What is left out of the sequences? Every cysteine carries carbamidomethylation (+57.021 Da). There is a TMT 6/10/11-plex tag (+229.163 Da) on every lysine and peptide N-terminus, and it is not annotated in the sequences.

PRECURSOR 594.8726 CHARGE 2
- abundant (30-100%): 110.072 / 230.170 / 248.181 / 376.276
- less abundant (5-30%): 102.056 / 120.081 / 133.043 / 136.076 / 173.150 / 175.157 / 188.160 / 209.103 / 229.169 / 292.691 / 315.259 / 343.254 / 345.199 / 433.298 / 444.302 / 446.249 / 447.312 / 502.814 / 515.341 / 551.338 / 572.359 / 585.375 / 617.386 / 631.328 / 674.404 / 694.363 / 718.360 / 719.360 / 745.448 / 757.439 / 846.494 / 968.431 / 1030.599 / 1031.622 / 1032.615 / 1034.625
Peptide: LTAGPSGK
Assignment confidence: 0.99
Modified residues: only the fixed ones | Chemical formula: C47[13C]8H95N11[15N]2O15 | Calculated mass: 1187.7280 Da | Precursor error: +2.3 ppm | From protein: Inter-alpha-trypsin inhibitor heavy chain 4 (ITIH4, A0ABI7XZM6) | Measured neutral mass: 1187.731 Da | Order not fixed by the main ion series: P5-S6
What each peak is:
376.276  y1
433.298  y2
617.386  y4
674.404  y5
745.448  y6
846.494  y7
343.254  b1
444.302  b2
515.341  b3
572.359  b4
315.259  a1
230.170  intact tag

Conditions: Sampled organism(s): Felis catus. Sample details: material: serum. Enzyme: trypsin. Analysis was carried out on Q Exactive.